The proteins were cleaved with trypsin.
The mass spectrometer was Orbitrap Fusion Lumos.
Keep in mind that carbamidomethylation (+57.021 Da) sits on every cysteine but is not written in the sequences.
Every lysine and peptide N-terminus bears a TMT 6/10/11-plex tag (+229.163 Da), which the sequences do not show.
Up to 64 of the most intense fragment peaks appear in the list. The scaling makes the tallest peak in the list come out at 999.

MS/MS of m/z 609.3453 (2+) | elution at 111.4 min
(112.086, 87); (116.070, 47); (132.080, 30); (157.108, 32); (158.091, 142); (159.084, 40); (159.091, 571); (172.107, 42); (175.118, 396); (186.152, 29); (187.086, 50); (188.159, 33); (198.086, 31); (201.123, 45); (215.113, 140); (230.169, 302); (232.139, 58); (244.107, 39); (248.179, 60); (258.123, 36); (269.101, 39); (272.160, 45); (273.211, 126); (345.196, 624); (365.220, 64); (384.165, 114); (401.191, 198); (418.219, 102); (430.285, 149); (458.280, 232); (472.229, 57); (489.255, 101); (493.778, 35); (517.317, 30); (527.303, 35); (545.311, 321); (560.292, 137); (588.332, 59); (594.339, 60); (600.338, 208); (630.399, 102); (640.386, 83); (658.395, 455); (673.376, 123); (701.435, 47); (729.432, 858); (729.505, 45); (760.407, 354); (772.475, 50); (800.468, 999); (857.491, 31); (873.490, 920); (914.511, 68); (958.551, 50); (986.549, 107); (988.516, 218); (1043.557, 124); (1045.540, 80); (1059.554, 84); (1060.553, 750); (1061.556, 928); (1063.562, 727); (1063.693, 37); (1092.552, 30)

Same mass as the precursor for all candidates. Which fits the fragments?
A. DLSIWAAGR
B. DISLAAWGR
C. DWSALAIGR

Option B: DISLAAWGR.

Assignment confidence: 99%
Ions assigned: 112.086 immonium R-NH3, 157.108 y(1)-H2O+, 158.091 y(1)-NH3+, 159.091 immonium W, 175.118 y(1)+, 201.123 internal IS, 215.113 y(2)-NH3+, 230.169 tag ion, 232.139 y(2)+, 244.107 internal WG, 258.123 internal AW, 272.160 internal SLA, 345.196 b(1)+, 401.191 y(3)-NH3+, 418.219 y(3)+, 430.285 a(2)+, 458.280 b(2)+, 472.229 y(4)-NH3+, 489.255 y(4)+, 517.317 a(3)+, 527.303 b(3)-H2O+, 545.311 b(3)+, 560.292 y(5)+, 600.338 precursor-H2O++, 630.399 a(4)+, 640.386 b(4)-H2O+, 658.395 b(4)+, 673.376 y(6)+, 701.435 a(5)+, 729.432 b(5)+, 760.407 y(7)+, 772.475 a(6)+, 800.468 b(6)+, 873.490 y(8)+, 958.551 a(7)+, 986.549 b(7)+